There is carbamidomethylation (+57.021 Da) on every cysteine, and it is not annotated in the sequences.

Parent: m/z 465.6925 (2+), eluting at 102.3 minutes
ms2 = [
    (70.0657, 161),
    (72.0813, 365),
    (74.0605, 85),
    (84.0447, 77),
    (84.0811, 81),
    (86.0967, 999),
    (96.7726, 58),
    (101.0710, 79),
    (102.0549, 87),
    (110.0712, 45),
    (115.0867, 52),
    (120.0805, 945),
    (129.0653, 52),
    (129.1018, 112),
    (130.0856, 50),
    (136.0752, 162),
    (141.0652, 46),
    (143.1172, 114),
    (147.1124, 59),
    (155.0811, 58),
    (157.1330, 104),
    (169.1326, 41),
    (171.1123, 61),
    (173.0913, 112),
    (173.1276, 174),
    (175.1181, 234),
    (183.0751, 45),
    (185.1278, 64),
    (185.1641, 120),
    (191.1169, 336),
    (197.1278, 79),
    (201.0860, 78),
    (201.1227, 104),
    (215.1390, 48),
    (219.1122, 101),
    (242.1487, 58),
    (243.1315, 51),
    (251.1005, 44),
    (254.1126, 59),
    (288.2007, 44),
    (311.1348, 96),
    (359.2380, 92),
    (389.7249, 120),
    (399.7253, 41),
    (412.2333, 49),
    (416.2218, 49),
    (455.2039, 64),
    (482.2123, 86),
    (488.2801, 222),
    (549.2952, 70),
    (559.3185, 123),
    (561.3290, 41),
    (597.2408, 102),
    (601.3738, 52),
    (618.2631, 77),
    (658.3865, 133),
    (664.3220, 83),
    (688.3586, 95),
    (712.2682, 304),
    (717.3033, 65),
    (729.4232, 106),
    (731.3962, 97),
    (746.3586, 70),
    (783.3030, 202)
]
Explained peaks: y1 +R = 175.1181, y3 +CF = 482.2123, y4 +D = 597.2408, y5 +D = 712.2682, y6 +A = 783.3030, b2 +FA = 219.1122, a2 = 191.1169, F immonium = 120.0805
Top hit: FADDCFR
Posterior probability: 0.99
Other possibilities: none found
Calculated monoisotopic mass: 929.3702 Da; Matched intensity: 29%; Backbone bonds with an ion: 5 of 6; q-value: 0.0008; Neutral mass: 929.370 Da; Order taken from the database: C5-F6

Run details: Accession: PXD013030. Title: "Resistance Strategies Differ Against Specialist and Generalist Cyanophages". Sample details: organism: Synechococcus; treatment: cyanophage infection. Digestion of the proteins employed trypsin. Instrument used: Q Exactive. Fragmentation used: HCD.